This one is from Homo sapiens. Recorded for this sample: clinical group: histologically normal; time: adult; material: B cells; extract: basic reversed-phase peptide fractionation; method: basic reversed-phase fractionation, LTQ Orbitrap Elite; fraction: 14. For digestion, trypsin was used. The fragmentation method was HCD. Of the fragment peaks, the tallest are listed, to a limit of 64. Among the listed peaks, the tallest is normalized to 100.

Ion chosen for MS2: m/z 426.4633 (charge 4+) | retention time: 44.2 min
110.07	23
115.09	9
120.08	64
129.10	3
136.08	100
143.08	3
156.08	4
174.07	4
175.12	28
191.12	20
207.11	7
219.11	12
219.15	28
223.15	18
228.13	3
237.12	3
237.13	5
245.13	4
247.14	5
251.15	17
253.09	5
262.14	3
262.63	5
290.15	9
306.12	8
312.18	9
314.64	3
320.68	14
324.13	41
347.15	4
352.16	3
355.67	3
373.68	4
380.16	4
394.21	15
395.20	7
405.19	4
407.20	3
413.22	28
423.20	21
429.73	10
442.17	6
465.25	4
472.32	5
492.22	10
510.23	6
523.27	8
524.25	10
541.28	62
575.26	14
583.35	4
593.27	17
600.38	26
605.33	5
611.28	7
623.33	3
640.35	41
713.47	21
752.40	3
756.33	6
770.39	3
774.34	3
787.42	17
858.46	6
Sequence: ADHVSTYAAFVQTHR - 99%
Modified residues: none | Monoisotopic mass: 1701.8223 Da | Intensity explained: 81% | From protein: HLA class II histocompatibility antigen, DP alpha 1 chain (HLA-DPA1, P20036) | Position in protein: 34-48
Fragment ions:
- 110.07: imm(H)
- 115.09: AA-CO internal
- 120.08: imm(F)
- 136.08: imm(Y)
- 143.08: AA internal
- 175.12: y1
- 191.12: AF-CO internal
- 219.11: AF internal
- 219.15: FV-CO internal
- 228.13: VQ internal
- 237.13: HV internal
- 247.14: FV internal
- 253.09: DH internal
- 262.14: y4-H2O++
- 262.63: y4-NH3++
- 290.15: AAF internal
- 306.12: b3-H2O
- 312.18: y2
- 320.68: y5++
- 324.13: b3
- 352.16: DHV internal
- 394.21: y6++
- 395.20: a4
- 405.19: b4-H2O
- 413.22: y3
- 423.20: b4
- 429.73: y7++
- 465.25: y8++
- 492.22: b5-H2O
- 510.23: b5
- 523.27: y4-H2O
- 524.25: y4-NH3
- 541.28: y4
- 593.27: b6-H2O
- 611.28: b6
- 623.33: y5-NH3
- 640.35: y5
- 756.33: b7-H2O
- 770.39: y6-NH3
- 774.34: b7
- 787.42: y6
- 858.46: y7